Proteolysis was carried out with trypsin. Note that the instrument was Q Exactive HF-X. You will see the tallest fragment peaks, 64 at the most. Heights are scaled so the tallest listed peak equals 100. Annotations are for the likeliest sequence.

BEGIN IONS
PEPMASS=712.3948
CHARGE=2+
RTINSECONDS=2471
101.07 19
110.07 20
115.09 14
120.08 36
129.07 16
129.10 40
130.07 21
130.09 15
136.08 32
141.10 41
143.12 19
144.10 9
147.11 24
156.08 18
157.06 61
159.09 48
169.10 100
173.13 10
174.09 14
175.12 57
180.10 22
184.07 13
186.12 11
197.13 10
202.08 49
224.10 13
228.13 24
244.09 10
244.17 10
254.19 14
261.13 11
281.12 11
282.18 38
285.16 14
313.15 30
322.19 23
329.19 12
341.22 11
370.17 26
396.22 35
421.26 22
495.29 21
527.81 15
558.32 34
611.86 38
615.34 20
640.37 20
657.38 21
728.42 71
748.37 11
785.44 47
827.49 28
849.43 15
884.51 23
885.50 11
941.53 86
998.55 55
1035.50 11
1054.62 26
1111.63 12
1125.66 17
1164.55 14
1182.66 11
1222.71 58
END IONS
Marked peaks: {"175.12": "y1 +R", "322.19": "y2 +F", "421.26": "y3 +V", "558.32": "y4 +H", "657.38": "y5 +V", "728.42": "y6 +A", "827.49": "y7 +V", "941.53": "y8 +N", "1054.62": "y9 +I", "527.81": "y9²⁺", "1125.66": "y10 +A", "1222.71": "y11 +P", "611.86": "y11²⁺", "202.08": "b2 +(+57.02)-GS", "370.17": "b4 +PA", "184.07": "b2-H2O", "281.12": "b3-H2O", "174.09": "a2", "141.10": "int. PA-CO", "169.10": "int. PA", "228.13": "int. IN", "282.18": "int. PAI", "285.16": "int. NVA", "396.22": "int. PAIN", "495.29": "int. PAINV", "110.07": "imm H", "120.08": "imm F"}
Proposed peptide: (+57.02)-GSPAINVAVHVFR [70%]